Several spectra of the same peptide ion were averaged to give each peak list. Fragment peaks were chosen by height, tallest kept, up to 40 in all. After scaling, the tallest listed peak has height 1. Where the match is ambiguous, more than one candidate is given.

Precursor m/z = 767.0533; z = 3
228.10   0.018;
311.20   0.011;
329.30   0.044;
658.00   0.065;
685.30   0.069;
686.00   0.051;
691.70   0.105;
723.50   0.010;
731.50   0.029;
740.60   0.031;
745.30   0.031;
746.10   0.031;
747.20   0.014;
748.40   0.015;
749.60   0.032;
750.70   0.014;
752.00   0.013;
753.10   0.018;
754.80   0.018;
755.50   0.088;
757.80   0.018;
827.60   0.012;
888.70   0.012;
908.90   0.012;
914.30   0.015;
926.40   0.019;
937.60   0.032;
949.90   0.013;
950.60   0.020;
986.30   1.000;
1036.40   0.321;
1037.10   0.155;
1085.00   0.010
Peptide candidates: {"NLTPGYTATEDTFKDTANLVK": 0.90}
PTMs: none
Calculated monoisotopic mass: 2298.1380 Da
Matched intensity: 67%
Source protein: Low-density lipoprotein receptor-related protein 2 (Lrp2, P98158)
Protein positions: 4635-4655
Protein's organism: Rattus norvegicus
Assignments: 329.30: b3, 658.00: y18^3, 691.70: y19^3, 937.60: y17^2, 986.30: y18^2, 1036.40: y19^2

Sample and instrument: This one is from Rattus norvegicus. These are CID spectra. Fragment m/z values are accurate only to about 0.5.